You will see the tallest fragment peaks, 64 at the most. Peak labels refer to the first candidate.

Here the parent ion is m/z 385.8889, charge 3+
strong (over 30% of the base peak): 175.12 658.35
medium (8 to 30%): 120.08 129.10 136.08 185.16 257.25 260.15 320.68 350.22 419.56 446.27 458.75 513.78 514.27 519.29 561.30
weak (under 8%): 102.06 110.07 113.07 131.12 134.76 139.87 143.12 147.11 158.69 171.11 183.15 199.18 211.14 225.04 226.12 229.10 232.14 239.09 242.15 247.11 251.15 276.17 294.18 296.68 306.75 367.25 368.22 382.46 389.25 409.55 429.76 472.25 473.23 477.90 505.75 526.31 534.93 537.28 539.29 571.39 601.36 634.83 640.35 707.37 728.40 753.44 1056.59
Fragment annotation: 147.11: y1 +K | 294.18: y2 +F | 519.29: y4 +PQ | 260.15: y4(2+) | 707.37: y6 +TS | 472.25: y8(2+) +HV | 1056.59: y9 +I | 350.22: b3 +VIH | 129.10: y1-18 | 276.17: y2-18 | 185.16: a2 | 110.07: immonium H | 120.08: immonium F
Leading candidate: VIHVTSPQFK [99%]
Modifications: none; Elemental formula: C54H86N14O14; Precursor mass error: +0.1 ppm; Bond coverage: 7 of 9; Protein's organism: Homo sapiens; Observed mass: 1154.645 Da; Order not shown by the fragments: T5-S6, P7-Q8

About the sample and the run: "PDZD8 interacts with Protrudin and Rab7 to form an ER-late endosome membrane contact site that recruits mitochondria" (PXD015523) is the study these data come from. Origin (species): Homo sapiens. The sample: strain: HCT116; material: cells; treatment: DSP crosslinking; extract: immunoprecipitation, on-bead tryptic digest. The peptides result from digestion with trypsin. The measurements were made on Q Exactive Plus. Peaks come from MaxQuant's processed lists, in which most multiply charged fragments are given as 1+.